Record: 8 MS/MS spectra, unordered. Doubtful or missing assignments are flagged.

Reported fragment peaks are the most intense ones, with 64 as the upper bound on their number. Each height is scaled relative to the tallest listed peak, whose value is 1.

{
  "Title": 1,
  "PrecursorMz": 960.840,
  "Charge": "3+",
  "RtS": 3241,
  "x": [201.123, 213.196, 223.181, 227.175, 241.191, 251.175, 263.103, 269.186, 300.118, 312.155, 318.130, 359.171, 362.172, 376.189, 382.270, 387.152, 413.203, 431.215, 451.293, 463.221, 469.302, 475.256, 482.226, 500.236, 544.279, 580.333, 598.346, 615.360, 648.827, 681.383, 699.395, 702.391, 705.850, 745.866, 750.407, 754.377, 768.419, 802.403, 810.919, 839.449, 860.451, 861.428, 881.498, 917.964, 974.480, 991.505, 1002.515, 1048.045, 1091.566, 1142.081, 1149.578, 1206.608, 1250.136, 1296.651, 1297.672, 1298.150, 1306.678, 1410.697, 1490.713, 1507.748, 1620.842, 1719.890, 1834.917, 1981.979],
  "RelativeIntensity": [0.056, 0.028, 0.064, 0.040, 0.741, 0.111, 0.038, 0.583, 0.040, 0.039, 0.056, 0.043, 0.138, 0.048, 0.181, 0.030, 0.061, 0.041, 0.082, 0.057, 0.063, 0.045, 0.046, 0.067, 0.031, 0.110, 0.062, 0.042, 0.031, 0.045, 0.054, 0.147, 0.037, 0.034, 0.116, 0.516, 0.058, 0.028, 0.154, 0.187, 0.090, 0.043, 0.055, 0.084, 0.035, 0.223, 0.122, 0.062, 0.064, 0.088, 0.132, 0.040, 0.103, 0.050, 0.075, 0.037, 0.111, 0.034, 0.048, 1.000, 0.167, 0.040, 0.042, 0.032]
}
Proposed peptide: (+42.01)-LILSETSIFDVLPNFFYHSNQVVR, probable, 90%
Peak assignments: internal-LS (201.123) | internal-IL (227.175) | a2 (241.191) | b2-H2O (251.175) | internal-FD (263.103) | b2 (269.186) | internal-SET-H2O (300.118) | internal-SET (318.130) | internal-PNF (359.171) | internal-FDV (362.172) | internal-IFD (376.189) | b3 (382.270) | internal-LSET (431.215) | b4-H2O (451.293) | internal-SIFD (463.221) | b4 (469.302) | internal-IFDV (475.256) | b5-H2O (580.333) | b5 (598.346) | y5 (615.360) | y10^2 (648.827) | b6-H2O (681.383) | b6 (699.395) | y6 (702.391) | y11^2 (705.850) | y12-NH3^2 (745.866) | y12^2 (754.377) | b7-H2O (768.419) | y13-NH3^2 (802.403) | y13^2 (810.919) | y7 (839.449) | y14^2 (860.451) | b8-H2O (881.498) | y15^2 (917.964) | y16^2 (991.505) | y8 (1002.515) | y17^2 (1048.045) | y18^2 (1091.566) | y19^2 (1142.081) | y9 (1149.578) | y20^2 (1206.608) | y21^2 (1250.136) | y10 (1296.651) | y22-H2O^2 (1297.672) | y22-NH3^2 (1298.150) | y22^2 (1306.678) | y11 (1410.697) | y12-NH3 (1490.713) | y12 (1507.748) | y13 (1620.842) | y14 (1719.890) | y15 (1834.917) | y16 (1981.979)

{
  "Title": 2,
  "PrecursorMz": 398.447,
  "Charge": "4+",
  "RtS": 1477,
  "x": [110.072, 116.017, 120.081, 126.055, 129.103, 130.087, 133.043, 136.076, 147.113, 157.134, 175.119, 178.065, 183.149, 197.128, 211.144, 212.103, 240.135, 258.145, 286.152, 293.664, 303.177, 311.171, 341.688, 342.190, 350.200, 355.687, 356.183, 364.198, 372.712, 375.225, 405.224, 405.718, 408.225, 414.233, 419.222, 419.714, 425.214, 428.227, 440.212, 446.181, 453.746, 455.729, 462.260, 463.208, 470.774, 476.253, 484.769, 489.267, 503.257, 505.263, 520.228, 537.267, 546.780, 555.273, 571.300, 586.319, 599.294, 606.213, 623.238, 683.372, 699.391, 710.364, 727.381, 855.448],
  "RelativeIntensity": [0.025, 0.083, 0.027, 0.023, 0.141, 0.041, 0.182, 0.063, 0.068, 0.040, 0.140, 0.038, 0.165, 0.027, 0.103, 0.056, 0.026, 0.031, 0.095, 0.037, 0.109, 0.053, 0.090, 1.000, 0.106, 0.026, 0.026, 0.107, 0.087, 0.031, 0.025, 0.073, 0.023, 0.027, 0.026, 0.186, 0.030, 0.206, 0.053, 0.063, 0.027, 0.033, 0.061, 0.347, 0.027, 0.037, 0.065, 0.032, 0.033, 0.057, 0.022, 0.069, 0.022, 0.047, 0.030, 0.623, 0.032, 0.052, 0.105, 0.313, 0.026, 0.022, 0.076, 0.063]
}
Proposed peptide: KGTH(+57.02)FVQLC(+57.02)C(+57.02)QR, possible, 55%; (+57.02)-KGTHFVQLC(+57.02)C(+57.02)QR, unlikely, 5%
The fragments leave the site open.
Peak assignments (first sequence): imm. H (110.072) | imm. F (120.081) | imm. C(cam) (133.043) | y1 (175.119) | y2-NH3 (286.152) | y2 (303.177) | b6-NH3^2 (355.687) | b6^2 (364.198) | b7-H2O^2 (419.222) | b7-NH3^2 (419.714) | b7^2 (428.227) | y3-NH3 (446.181) | y3 (463.208) | b8-NH3^2 (476.253) | b8^2 (484.769) | y4-NH3 (606.213) | y4 (623.238) | a6 (699.391) | b6-NH3 (710.364) | b6 (727.381) | b7 (855.448)

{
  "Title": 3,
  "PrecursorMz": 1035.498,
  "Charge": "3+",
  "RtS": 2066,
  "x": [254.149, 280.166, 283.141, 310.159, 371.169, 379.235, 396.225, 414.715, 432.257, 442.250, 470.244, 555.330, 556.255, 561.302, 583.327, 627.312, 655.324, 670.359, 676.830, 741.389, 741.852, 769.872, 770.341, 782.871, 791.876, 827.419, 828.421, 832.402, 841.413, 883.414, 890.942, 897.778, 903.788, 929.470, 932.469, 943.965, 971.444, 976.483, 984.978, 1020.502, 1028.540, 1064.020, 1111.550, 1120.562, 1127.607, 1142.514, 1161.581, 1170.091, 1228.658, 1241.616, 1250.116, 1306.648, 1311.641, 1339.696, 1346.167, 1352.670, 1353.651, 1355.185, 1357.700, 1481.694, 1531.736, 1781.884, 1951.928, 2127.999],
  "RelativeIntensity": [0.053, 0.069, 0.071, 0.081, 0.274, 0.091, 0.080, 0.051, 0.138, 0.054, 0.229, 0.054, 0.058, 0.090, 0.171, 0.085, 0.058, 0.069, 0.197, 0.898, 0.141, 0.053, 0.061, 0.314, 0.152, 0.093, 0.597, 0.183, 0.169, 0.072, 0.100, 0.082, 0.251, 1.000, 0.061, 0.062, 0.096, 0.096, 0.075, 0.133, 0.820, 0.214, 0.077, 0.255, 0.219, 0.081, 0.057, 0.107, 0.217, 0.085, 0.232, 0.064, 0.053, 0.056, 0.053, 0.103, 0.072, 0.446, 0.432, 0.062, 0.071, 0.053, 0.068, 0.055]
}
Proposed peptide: not identified

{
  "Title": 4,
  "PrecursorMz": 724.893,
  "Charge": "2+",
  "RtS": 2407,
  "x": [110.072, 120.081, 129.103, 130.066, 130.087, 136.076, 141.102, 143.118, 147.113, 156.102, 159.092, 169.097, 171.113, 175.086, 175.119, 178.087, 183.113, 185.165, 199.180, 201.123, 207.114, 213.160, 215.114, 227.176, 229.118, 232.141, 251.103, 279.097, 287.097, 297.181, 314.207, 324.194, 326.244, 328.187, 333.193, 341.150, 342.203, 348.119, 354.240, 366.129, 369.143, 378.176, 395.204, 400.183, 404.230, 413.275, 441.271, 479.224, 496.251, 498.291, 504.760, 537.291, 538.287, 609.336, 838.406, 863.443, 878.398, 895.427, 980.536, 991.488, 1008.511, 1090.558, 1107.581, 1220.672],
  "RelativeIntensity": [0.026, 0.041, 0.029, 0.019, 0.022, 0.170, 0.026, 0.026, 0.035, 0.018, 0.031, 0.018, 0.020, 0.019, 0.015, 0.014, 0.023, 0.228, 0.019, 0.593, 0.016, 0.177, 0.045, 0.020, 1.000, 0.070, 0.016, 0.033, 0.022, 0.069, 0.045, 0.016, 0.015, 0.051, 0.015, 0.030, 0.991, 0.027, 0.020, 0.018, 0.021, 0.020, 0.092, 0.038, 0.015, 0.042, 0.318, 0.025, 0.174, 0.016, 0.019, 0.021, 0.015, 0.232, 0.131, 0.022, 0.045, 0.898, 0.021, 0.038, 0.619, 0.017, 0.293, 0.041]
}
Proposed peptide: not identified

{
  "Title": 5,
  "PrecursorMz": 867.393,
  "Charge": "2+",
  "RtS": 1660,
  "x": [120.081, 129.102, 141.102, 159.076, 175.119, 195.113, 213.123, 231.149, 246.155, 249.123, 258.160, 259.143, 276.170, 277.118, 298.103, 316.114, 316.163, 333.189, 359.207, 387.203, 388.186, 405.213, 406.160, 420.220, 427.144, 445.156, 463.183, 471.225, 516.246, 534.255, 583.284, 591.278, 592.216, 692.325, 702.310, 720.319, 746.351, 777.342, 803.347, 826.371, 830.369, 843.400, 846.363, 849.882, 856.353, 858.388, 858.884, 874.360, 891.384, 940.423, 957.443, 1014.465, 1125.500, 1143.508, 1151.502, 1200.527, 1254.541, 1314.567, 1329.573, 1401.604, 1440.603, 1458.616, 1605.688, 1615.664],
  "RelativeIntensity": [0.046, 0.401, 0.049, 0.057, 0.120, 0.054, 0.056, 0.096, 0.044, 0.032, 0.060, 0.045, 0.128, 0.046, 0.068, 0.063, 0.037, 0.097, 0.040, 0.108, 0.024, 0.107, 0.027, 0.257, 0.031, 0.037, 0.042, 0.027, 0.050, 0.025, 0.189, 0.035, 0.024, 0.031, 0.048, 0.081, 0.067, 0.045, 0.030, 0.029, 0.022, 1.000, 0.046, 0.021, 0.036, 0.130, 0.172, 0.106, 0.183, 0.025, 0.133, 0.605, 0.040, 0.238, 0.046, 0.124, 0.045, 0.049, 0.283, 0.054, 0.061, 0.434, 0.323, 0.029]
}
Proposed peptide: KFEE(+57.02)EGNPYYSSAR, possible, 40%; KFEEE(+57.02)GNPYYSSAR, unlikely, 35%
The fragments leave the site open.
Peak assignments (first sequence): imm. F (120.081) | internal-SA (159.076) | y1 (175.119) | y2 (246.155) | internal-FE-CO (249.123) | b2-H2O (258.160) | b2-NH3 (259.143) | b2 (276.170) | internal-FE (277.118) | internal-EE(+57.02)-H2O (298.103) | internal-EE(+57.02) (316.114) | y3-NH3 (316.163) | y3 (333.189) | b3-H2O (387.203) | b3-NH3 (388.186) | b3 (405.213) | y4 (420.220) | internal-EE(+57.02)E-H2O (427.144) | internal-EE(+57.02)E (445.156) | internal-FEE(+57.02) (463.183) | y5 (583.284) | b4 (591.278) | a5 (692.325) | b5-H2O (702.310) | b5 (720.319) | y6 (746.351) | b6 (777.342) | y13^2 (803.347) | y7-NH3 (826.371) | y7 (843.400) | prec-H2O^2 (858.388) | prec-NH3^2 (858.884) | b7-NH3 (874.360) | b7 (891.384) | y8-NH3 (940.423) | y8 (957.443) | y9 (1014.465) | y10-H2O (1125.500) | y10 (1143.508) | b9 (1151.502) | b10 (1314.567) | y11 (1329.573) | b11 (1401.604) | y12-H2O (1440.603) | y12 (1458.616) | y13 (1605.688)

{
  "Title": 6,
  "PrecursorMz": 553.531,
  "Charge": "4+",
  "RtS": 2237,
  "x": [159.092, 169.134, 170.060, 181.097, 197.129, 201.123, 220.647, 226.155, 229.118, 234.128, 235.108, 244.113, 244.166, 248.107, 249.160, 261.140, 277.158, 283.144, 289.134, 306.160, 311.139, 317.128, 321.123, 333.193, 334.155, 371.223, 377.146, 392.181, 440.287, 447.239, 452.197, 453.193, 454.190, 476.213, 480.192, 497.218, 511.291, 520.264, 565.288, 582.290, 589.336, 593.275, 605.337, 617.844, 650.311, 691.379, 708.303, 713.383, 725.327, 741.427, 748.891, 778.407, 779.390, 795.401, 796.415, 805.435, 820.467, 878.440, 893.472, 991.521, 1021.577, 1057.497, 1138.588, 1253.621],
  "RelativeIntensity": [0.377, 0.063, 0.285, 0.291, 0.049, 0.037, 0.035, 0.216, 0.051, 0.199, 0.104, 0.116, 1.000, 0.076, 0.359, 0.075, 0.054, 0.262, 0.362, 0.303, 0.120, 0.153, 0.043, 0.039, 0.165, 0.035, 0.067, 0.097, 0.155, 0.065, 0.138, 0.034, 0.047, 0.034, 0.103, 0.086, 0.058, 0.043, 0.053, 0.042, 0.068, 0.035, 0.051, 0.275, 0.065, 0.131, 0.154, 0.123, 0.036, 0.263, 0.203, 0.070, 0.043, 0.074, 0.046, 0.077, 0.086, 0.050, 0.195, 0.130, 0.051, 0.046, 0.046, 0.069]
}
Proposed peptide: WFYIDFGGVK(+57.02)PMGSEPVPK, unlikely, 15%; WFYIDFGGVKPM(+57.02)GSEPVPK, unlikely, 15%; WFYIDFGGVKPMGSE(+57.02)PVPK, unlikely, 5%
The fragments leave the site open.
Peak assignments (first sequence): imm. W (159.092) | y4^2 (220.647) | y2-H2O (226.155) | y2 (244.166) | a2 (306.160) | b2 (334.155) | internal-DFGG (377.146) | internal-YID (392.181) | y4 (440.287) | y13^3 (447.239) | b3 (497.218) | y7 (713.383) | b5 (725.327)

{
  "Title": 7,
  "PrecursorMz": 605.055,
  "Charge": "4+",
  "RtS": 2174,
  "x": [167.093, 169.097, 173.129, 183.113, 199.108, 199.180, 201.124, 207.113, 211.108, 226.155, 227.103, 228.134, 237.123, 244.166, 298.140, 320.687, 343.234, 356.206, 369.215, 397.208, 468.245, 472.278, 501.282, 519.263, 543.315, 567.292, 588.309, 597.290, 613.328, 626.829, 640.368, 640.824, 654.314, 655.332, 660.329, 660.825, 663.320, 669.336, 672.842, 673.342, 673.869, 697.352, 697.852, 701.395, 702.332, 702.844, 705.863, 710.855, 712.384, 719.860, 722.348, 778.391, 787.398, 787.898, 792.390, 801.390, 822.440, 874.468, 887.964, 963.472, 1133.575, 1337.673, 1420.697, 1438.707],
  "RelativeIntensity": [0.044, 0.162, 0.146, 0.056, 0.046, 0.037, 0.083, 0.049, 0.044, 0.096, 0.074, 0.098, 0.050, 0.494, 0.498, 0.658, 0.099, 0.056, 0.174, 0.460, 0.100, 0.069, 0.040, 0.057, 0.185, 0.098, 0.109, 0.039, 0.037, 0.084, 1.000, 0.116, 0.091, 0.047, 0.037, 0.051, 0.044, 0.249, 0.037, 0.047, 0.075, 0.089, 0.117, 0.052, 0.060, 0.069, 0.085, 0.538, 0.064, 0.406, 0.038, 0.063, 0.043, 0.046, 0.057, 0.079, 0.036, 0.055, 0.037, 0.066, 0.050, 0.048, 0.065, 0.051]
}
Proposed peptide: LNDGH(+57.02)FMPVLGFGTYAPAEVPK, unlikely, 20%; LNDGHFM(+57.02)PVLGFGTYAPAEVPK, unlikely, 10%
The fragments leave the site open.
Peak assignments (first sequence): b2-NH3 (211.108) | y2-H2O (226.155) | b2 (228.134) | y2 (244.166) | internal-PAE (298.140) | y6^2 (320.687) | y3 (343.234) | y7^2 (356.206) | internal-PAEV (397.208) | y4 (472.278) | y5 (543.315) | y6 (640.368) | y18^3 (673.342) | y8 (874.468)

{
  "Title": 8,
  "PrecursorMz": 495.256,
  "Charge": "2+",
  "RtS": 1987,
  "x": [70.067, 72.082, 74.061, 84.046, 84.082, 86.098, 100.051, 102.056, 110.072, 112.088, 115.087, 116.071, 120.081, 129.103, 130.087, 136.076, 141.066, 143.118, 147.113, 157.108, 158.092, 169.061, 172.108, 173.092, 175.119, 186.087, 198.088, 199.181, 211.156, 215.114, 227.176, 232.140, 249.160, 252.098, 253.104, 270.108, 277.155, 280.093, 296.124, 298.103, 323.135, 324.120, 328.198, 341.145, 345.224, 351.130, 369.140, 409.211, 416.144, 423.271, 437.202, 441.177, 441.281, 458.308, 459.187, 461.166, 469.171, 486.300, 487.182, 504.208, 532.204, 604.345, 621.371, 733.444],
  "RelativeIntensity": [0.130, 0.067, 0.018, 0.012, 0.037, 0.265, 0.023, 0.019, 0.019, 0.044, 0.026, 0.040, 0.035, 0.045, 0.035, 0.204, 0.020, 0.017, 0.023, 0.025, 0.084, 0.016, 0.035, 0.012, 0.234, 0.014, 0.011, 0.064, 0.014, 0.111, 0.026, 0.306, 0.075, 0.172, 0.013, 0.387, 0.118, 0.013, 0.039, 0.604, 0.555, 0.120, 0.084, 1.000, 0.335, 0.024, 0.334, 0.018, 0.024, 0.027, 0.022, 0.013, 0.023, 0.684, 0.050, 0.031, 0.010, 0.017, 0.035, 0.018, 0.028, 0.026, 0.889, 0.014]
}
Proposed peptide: AD(-18.01)EAYLIGR, probable, 85%
Peak assignments: imm. E-H2O (84.046) | imm. L/I (86.098) | imm. E (102.056) | imm. R-NH3 (112.088) | imm. Y (136.076) | a2 (141.066) | y1-H2O (157.108) | y1-NH3 (158.092) | b2 (169.061) | y1 (175.119) | internal-LI-CO (199.181) | y2-NH3 (215.114) | internal-LI (227.176) | y2 (232.140) | internal-YL-CO (249.160) | a3 (270.108) | internal-YL (277.155) | b3-H2O (280.093) | b3 (298.103) | y3-NH3 (328.198) | a4 (341.145) | y3 (345.224) | b4-H2O (351.130) | b4 (369.140) | y4-NH3 (441.281) | y4 (458.308) | internal-D(-18.01)EAY (461.166) | a5 (504.208) | b5 (532.204) | y5-NH3 (604.345) | y5 (621.371)

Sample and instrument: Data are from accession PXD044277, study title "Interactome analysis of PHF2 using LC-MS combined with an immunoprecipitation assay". Sample organism: Homo sapiens. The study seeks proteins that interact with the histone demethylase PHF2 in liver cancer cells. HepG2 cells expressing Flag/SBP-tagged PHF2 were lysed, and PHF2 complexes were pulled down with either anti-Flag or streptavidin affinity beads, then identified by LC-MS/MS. Sample details: strain: HepG2; material: cells; genotype: overexpression of Flag/SBP-tagged PHF2; extract: streptavidin affinity pull-down; treatment: bait: Flag/SBP-PHF2. Digest: trypsin. The measurements used Q Exactive as the mass spectrometer and HCD for fragmentation.